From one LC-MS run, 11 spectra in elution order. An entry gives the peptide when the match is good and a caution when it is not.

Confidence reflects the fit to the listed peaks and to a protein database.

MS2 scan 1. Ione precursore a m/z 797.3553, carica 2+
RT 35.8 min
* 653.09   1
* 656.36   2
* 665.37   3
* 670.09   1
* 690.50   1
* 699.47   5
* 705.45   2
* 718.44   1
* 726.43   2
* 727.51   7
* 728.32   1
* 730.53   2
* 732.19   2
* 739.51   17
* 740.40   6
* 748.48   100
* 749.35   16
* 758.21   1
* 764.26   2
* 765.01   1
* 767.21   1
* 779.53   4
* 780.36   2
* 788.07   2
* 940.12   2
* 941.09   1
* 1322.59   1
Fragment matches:
  727.51 b7
  699.47 a7
  748.48 precursor-H3PO4++
  728.32 b7 iso1
Candidate: RGSPEEAT[+79.9663]EREPR
Match probability: 0.70
Alternatives: RGS[+79.9663]PEEATEREPR (prob. 0.20)
Source protein: Voltage-dependent N-type calcium channel subunit alpha-1B (Cacna1b, O55017); Protein positions: 913-925; Observed mass: 1592.696 Da

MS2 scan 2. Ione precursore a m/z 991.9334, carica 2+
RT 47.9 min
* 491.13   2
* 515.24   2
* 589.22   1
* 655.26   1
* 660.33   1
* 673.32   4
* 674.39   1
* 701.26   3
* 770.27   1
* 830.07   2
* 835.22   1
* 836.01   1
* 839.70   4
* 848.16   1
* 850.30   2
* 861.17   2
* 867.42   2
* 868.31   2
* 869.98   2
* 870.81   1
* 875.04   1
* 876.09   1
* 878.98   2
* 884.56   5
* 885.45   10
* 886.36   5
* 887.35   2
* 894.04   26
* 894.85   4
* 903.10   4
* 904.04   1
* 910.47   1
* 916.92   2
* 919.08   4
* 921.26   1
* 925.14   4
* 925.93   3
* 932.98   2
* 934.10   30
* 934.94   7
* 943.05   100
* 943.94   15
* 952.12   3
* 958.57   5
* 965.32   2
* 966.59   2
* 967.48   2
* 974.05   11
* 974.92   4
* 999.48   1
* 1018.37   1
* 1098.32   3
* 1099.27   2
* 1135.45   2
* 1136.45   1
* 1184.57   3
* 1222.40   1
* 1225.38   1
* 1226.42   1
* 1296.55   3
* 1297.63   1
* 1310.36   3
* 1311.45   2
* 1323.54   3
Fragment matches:
  673.32 y7
  885.45 y9
  1296.55 y13
  1098.32 b9
  1310.36 b11
  868.31 y9-NH3
  878.98 y17-H3PO4++
  589.22 b5-H3PO4
  886.36 b8-H3PO4
  869.98 b17-H3PO4++
  943.05 precursor-H3PO4++
  674.39 y7 iso1
  887.35 b8-H3PO4 iso1
  1099.27 b9 iso1
  1297.63 y13 iso1
  1311.45 b11 iso1
Candidate: KSHS[+79.9663]S[+79.9663]PSLNPDASPVTAK
Match probability: 0.65
Alternatives: KSHSS[+79.9663]PS[+79.9663]LNPDASPVTAK (prob. 0.10); KS[+79.9663]HSS[+79.9663]PSLNPDASPVTAK (prob. 0.10)
Source protein: PH and SEC7 domain-containing protein 3 (Psd3, Q2PFD7); Protein positions: 997-1014; Observed mass: 1981.852 Da

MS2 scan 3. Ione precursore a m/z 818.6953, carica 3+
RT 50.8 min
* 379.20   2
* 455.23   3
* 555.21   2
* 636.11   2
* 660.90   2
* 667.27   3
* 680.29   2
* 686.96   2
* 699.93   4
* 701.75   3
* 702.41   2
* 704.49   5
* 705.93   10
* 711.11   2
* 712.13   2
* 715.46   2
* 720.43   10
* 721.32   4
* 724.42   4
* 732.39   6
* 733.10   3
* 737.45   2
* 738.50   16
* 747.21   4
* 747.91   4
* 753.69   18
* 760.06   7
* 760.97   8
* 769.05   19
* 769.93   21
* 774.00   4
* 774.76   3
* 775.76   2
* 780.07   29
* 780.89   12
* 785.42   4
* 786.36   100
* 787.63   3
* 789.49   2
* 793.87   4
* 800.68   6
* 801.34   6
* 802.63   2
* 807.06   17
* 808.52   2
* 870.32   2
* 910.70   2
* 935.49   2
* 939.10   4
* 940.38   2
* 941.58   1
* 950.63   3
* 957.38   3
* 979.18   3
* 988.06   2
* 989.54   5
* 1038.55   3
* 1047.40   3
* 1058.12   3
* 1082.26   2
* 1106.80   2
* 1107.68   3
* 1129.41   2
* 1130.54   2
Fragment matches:
  870.32 y7
  1038.55 y19++
  738.50 y20+++
  769.05 y14-H3PO4++
  939.10 y18-H3PO4++
  989.54 y19-H3PO4++
  1058.12 y20-H3PO4++
  705.93 y20-H3PO4+++
  787.63 b16-H3PO4++
  786.36 precursor-H3PO4+++
Candidate: LQHTGPADDGATRS[+79.9663]PSIDS[+79.9663]IQK
Match probability: 0.45
Alternatives: LQHTGPADDGATRSPS[+79.9663]IDS[+79.9663]IQK (prob. 0.30); LQHTGPADDGATRS[+79.9663]PS[+79.9663]IDSIQK (prob. 0.10); another sequence or form (prob. 0.15)
Source protein: Plakophilin-4 (Pkp4, Q68FH0); Protein positions: 496-517; Observed mass: 2453.064 Da

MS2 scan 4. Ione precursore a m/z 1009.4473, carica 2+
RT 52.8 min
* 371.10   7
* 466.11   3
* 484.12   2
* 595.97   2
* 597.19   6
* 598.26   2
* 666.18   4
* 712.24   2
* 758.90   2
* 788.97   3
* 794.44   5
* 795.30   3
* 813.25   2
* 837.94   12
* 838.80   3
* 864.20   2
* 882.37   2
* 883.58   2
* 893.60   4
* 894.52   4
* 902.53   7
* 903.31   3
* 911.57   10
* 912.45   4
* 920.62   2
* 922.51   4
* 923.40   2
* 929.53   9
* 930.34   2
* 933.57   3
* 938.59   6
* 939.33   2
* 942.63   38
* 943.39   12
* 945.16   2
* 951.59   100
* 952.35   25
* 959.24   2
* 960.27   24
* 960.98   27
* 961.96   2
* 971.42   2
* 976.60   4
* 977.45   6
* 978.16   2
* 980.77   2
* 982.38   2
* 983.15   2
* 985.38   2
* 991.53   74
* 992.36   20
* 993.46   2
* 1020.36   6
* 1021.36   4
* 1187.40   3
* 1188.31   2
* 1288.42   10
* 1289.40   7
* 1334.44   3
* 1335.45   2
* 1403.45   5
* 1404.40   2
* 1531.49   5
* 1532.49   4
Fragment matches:
  371.10 y3
  666.18 y5
  1020.36 y8
  1187.40 y9
  1288.42 y10
  1403.45 y11
  758.90 y12++
  794.44 y13++
  837.94 y14++
  922.51 y8-H3PO4
  788.97 y14-H3PO4++
  484.12 b5-H2O
  597.19 b6-H2O
  712.24 b7-H2O
  1334.44 b12-H2O
  960.27 precursor-H3PO4++
  1021.36 y8 iso1
  1188.31 y9 iso1
  1289.40 y10 iso1
  1404.40 y11 iso1
Candidate: ETISAIDTS[+79.9663]PKENT[+79.9663]PVR
Match probability: 0.85
Alternatives: ETISAIDT[+79.9663]SPKENT[+79.9663]PVR (prob. 0.10)
Elemental formula: C78H134N22O36P2; Calculated monoisotopic mass: 2016.8806 Da; Error: -0.3 ppm; Source protein: Protein shisa-6 (Shisa6, Q3UH99); Protein positions: 239-255; Observed mass: 2016.880 Da

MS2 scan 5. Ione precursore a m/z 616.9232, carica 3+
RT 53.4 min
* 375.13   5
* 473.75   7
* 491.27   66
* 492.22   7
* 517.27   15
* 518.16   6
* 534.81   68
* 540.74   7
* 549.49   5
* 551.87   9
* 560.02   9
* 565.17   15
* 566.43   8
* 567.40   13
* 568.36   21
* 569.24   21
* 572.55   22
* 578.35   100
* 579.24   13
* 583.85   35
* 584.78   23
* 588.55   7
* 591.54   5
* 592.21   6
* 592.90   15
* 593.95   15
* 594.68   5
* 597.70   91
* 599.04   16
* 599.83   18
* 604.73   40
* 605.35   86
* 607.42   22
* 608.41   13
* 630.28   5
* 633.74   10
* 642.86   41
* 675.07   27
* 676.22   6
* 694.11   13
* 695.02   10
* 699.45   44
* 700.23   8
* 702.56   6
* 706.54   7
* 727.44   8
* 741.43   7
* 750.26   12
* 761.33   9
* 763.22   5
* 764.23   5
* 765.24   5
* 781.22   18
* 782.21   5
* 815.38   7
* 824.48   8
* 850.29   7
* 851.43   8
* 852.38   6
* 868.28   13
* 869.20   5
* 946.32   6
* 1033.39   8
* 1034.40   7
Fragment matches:
  630.28 y6
  491.27 y9++
  534.81 y10++
  578.35 y11++
  642.86 y12++
  750.26 y14++
  565.17 b5
  694.11 b6
  781.22 b7
  868.28 b8
  699.45 y7-H3PO4
  593.95 y12-H3PO4++
  763.22 b7-H2O
  764.23 b7-NH3
  850.29 b8-H2O
  583.85 precursor-H3PO4+++
  782.21 b7 iso1
  869.20 b8 iso1
Candidate: DSFSQESSPSS[+79.9663]PSDLAK
Match probability: 0.80
Alternatives: DSFSQESSPS[+79.9663]SPSDLAK (prob. 0.15)
Source protein: Protein piccolo (Pclo, Q9QYX7); Protein positions: 1331-1347; Observed mass: 1847.748 Da

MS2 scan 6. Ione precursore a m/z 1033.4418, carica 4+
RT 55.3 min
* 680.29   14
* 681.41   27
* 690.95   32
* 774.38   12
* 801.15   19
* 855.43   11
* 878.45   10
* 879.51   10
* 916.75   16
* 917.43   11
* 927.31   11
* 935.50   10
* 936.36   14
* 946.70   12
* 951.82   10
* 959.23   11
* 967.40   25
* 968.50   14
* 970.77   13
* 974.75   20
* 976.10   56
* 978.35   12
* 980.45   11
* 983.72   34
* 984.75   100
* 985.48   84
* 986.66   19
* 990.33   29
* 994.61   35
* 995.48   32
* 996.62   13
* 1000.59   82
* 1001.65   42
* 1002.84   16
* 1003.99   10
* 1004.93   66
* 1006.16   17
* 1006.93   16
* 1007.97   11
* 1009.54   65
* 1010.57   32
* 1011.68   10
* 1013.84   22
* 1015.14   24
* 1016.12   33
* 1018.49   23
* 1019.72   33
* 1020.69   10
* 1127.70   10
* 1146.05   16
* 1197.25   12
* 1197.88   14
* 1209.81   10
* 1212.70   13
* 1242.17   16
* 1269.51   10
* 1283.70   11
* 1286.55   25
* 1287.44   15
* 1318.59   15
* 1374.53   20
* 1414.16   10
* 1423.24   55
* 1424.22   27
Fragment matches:
  680.29 y6
  1019.72 y9
  1283.70 y11
  690.95 y12++
  1197.25 y21++
  1423.24 y25++
  1000.59 b9
  1286.55 b12
  978.35 b18++
  1001.65 b9 iso1
  1020.69 y9 iso1
  1287.44 b12 iso1
Candidate: NIQQDNSEAGTQPQVQTDGQQTSQS[+79.9663]PPS[+79.9663]PELTSEESK
Match probability: 0.55
Alternatives: NIQQDNSEAGTQPQVQTDGQQTSQS[+79.9663]PPSPELTSEES[+79.9663]K (prob. 0.05); NIQQDNSEAGTQPQVQTDGQQTSQS[+79.9663]PPSPELTS[+79.9663]EESK (prob. 0.05); NIQQDNSEAGTQPQVQTDGQQTS[+79.9663]QSPPS[+79.9663]PELTSEESK (prob. 0.05); another sequence or form (prob. 0.30)
Observed mass: 4129.738 Da

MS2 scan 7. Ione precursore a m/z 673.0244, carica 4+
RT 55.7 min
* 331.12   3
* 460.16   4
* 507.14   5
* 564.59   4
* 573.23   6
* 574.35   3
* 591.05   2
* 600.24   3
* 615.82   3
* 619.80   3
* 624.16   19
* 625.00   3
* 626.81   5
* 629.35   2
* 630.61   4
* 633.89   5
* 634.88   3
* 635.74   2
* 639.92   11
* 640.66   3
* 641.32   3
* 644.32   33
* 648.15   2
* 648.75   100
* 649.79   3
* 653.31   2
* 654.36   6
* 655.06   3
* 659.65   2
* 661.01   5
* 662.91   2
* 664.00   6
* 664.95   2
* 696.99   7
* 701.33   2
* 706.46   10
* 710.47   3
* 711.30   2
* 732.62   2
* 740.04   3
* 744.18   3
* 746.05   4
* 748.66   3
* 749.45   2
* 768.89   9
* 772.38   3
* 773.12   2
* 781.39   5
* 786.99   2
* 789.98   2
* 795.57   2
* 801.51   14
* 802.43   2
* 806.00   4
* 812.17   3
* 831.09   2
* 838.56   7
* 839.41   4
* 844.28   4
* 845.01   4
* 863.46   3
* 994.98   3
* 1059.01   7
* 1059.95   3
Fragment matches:
  331.12 y3
  460.16 y4
  573.23 y5
  701.33 y6
  801.51 y21+++
  706.46 b19+++
  789.98 y15-H3PO4++
  768.89 y21-H3PO4+++ or b7
  648.75 precursor-H3PO4++++
  574.35 y5 iso1
Candidate: TGES[+79.9663]ARSEDDAAS[+79.9663]GEHDIQIEGVR
Match probability: 0.35
Alternatives: TGESARS[+79.9663]EDDAAS[+79.9663]GEHDIQIEGVR (prob. 0.35); T[+79.9663]GESARSEDDAAS[+79.9663]GEHDIQIEGVR (prob. 0.25)
Source protein: Synaptic vesicle 2-related protein (Svop, Q8BFT9); Protein positions: 19-42; Observed mass: 2688.068 Da

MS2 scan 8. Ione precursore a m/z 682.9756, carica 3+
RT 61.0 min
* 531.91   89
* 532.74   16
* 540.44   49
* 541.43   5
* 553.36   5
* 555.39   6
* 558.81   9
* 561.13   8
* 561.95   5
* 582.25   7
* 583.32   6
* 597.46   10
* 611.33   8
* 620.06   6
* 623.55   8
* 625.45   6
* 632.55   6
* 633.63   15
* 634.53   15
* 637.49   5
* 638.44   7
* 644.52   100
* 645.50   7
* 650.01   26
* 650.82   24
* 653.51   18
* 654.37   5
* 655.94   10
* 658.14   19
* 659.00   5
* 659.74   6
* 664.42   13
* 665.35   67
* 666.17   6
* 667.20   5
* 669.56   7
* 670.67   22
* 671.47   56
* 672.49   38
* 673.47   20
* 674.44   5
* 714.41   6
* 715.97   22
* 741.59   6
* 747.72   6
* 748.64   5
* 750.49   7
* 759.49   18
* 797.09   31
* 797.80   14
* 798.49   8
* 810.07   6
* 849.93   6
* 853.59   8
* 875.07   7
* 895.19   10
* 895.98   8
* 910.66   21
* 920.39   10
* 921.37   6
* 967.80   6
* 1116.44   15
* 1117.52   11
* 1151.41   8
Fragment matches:
  540.44 y9++
  715.97 y12++
  759.49 y13++
  810.07 y14++
  910.66 y16++
  853.59 y7 or y15++
Candidate: QVNSTSSPS[+79.9663]PEHLLAEDR
Match probability: 0.60
Alternatives: QVNSTSS[+79.9663]PSPEHLLAEDR (prob. 0.20); QVNSTS[+79.9663]SPSPEHLLAEDR (prob. 0.10)
Source protein: Uracil phosphoribosyltransferase homolog (Uprt, B1AVZ0); Protein positions: 17-34; Observed mass: 2045.905 Da

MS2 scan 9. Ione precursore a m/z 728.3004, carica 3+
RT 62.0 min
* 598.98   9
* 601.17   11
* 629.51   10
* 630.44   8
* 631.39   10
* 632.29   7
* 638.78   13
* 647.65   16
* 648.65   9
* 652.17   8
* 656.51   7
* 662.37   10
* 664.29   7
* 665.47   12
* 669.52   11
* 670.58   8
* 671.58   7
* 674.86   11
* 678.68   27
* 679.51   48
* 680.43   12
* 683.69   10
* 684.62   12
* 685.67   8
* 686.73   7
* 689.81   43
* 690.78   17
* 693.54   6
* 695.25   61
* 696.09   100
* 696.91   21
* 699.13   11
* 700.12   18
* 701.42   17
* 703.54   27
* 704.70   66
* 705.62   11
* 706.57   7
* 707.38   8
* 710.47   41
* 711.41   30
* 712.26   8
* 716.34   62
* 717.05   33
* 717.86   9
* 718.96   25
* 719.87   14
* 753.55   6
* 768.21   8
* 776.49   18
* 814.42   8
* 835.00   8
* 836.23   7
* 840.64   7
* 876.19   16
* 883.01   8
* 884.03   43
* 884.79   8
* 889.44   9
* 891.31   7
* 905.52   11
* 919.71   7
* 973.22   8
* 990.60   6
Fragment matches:
  696.09 y6
  647.65 y11++
  704.70 y12++
  884.03 y16++
  679.51 b13++
  891.31 y17-H3PO4++
  696.91 y6 iso1
Candidate: GDMISQSGLS[+79.9663]NSTESLDSM[+15.9949]K
Match probability: 0.50
Alternatives: GDMISQSGLSNS[+79.9663]TESLDSM[+15.9949]K (prob. 0.25); GDMISQSGLSNST[+79.9663]ESLDSM[+15.9949]K (prob. 0.05); GDMISQSGLSNSTESLDS[+79.9663]M[+15.9949]K (prob. 0.05); another sequence or form (prob. 0.15)
Source protein: Disks large-associated protein 1 (Dlgap1, Q9D415); Protein positions: 594-613; Observed mass: 2181.879 Da

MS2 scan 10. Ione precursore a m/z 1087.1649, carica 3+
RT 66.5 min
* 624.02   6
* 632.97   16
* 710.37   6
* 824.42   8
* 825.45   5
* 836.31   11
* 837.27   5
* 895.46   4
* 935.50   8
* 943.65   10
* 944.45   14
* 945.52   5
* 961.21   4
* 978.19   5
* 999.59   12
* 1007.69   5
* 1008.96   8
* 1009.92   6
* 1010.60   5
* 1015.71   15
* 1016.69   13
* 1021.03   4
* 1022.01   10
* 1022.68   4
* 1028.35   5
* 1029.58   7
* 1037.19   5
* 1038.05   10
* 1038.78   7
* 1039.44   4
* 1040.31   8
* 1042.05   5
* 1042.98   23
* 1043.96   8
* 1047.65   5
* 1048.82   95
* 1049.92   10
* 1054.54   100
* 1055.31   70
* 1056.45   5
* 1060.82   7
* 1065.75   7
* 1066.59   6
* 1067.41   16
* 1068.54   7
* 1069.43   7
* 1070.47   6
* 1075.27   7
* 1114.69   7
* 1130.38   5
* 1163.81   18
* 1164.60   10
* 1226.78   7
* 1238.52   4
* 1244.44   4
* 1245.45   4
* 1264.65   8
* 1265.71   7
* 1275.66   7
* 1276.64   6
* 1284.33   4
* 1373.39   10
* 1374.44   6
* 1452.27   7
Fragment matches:
  824.42 y7
  1264.65 y11
  632.97 y11++
  944.45 y16++
  1008.96 y17++
  1163.81 y20++
  1015.71 y26+++
  1130.38 b10
  1244.44 b11
  1373.39 b12
  999.59 y17-H2O++
  836.31 b8-H3PO4
  1038.05 b18-H2O++
  825.45 y7 iso1
  837.27 b8-H3PO4 iso1
  1265.71 y11 iso1
  1374.44 b12 iso1
Candidate: ITNHEDGS[+79.9663]PVNEPNETT[+79.9663]PLTEPEKLPLK
Match probability: 0.70
Alternatives: ITNHEDGS[+79.9663]PVNEPNET[+79.9663]TPLTEPEKLPLK (prob. 0.20); another sequence or form (prob. 0.10)
Source protein: Neural cell adhesion molecule 2 (Ncam2, O35136); Protein positions: 779-806; Observed mass: 3258.473 Da

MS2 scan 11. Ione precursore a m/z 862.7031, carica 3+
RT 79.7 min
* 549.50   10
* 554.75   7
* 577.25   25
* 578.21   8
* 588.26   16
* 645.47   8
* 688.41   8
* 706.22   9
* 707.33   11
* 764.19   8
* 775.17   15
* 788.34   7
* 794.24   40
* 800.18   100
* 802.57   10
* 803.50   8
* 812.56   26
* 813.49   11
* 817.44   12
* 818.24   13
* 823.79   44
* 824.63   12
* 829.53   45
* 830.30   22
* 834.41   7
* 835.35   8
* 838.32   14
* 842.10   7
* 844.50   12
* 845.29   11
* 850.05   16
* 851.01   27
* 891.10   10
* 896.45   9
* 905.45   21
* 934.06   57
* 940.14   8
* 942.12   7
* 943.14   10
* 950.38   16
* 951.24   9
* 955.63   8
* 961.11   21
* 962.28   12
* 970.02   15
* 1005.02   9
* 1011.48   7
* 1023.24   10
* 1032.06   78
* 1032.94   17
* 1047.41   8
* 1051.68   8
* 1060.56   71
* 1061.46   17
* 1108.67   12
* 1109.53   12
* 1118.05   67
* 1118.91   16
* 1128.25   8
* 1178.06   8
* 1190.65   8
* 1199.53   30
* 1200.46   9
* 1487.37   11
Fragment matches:
  588.26 y6
  1108.67 y11
  554.75 y11++
  645.47 y12++
  934.06 y17++
  1032.06 y19++
  688.41 y19+++
  1060.56 y20++
  1118.05 y21++
  1199.53 y22++
  800.18 y22+++
  788.34 b14++
Candidate: GMYDGPVFDLTTT[+79.9663]PKGGT[+79.9663]PAGSTR
Match probability: 0.60
Alternatives: GMYDGPVFDLTT[+79.9663]TPKGGT[+79.9663]PAGSTR (prob. 0.10); GMYDGPVFDLT[+79.9663]TTPKGGT[+79.9663]PAGSTR (prob. 0.05); another sequence or form (prob. 0.25)
Observed mass: 2585.087 Da

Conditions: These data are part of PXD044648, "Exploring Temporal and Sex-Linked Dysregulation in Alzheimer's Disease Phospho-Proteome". Sampled organism(s): Mus musculus. Sample conditions: material: hippocampus; time: 9 months of age; extract: TiO2-enriched phosphopeptides. Digestion enzyme: trypsin. Data were collected with CID fragmentation on LTQ Orbitrap Elite. Fragment masses are of low resolution, good to about 0.5 m/z.